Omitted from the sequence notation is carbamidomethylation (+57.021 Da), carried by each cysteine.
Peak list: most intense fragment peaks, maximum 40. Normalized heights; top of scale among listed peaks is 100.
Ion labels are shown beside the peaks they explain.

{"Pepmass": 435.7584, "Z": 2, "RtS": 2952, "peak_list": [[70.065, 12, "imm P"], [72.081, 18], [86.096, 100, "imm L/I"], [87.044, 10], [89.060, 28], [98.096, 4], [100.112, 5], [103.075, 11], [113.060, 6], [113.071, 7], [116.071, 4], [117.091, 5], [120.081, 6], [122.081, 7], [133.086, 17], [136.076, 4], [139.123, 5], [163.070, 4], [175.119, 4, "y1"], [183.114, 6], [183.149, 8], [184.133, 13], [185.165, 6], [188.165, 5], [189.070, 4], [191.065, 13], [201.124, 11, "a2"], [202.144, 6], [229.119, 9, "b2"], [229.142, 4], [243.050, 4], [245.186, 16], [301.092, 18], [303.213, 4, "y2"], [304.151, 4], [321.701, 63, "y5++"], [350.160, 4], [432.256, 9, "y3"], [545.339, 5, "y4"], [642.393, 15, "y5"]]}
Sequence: LDPIEKR (70%); something else (30%)
Precursor neutral mass: 869.502 Da

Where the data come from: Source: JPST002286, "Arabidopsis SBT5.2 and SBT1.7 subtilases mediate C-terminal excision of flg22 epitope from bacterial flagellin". Proteins were digested with trypsin. The instrument was Q Exactive, and the fragmentation method was HCD.